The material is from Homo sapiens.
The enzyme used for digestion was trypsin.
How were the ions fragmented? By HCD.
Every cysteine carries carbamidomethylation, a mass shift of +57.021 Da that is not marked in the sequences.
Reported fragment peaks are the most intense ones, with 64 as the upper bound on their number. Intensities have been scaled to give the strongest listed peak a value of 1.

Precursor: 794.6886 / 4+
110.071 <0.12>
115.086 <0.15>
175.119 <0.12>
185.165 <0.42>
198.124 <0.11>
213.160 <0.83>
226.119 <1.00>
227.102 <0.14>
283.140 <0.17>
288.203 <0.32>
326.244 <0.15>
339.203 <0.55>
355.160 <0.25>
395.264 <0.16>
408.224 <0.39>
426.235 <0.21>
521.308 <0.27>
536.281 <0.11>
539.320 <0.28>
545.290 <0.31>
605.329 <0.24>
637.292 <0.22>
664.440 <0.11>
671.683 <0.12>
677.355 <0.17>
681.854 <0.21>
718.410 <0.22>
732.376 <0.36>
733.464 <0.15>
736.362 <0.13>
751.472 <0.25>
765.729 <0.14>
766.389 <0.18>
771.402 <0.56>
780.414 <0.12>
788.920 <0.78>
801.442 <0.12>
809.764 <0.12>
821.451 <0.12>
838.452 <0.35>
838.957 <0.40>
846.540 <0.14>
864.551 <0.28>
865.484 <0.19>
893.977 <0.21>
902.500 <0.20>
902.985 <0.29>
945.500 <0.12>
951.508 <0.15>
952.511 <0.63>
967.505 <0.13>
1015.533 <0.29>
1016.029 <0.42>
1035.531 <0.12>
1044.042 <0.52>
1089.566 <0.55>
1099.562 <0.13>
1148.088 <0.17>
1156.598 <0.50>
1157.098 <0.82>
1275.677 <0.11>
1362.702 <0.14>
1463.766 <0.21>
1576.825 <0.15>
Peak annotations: 175.119: y1 +R, 288.203: y2 +L, 605.329: y5 +STE, 718.410: y6 +L, 865.484: y7 +F, 952.511: y8 +S, 1089.566: y9 +H, 545.290: y9++, 1275.677: y11 +SV, 1362.702: y12 +S, 681.854: y12++, 732.376: y13++ +T, 1576.825: y14 +L, 788.920: y14++, 838.452: y15++ +V, 1015.533: y18++ +PEQ, 677.355: y18+++, 1044.042: y19++ +G, 1156.598: y21++ +PQ, 771.402: y21+++, 213.160: b2 +VL, 326.244: b3 +L, 664.440: b6 +PQL, 751.472: b7 +S, 864.551: b8 +L, 536.281: y9-H2O++, 780.414: y14-NH3++, 893.977: y16-NH3++, 1035.531: y19-NH3++, 1099.562: y20-NH3++, 1148.088: y21-NH3++, 733.464: b7-H2O, 846.540: b8-H2O, 185.165: a2, 198.124: int PQ-CO, 226.119: int PQ, 227.102: int PE, 283.140: int PQG, 339.203: int LPQ, 355.160: int PEQ, 426.235: int PQLS, 539.320: int PQLSL, 637.292: int PQGPEQ, 110.071: immonium H, 838.957: y15++ isotope, 1016.029: y18++ isotope, 1157.098: y21++ isotope
Assignment: VLLPQLSLPQGPEQVLTSSVHSFLSTELR (prob. 0.99)
Modifications: none
Formula: C143H235N37O44
Mass error: -1.1 ppm
Matched intensity: 83%
Protein: KN motif and ankyrin repeat domain-containing protein 4 (KANK4, Q5T7N3)
Residues: 472-500
Taxon: Homo sapiens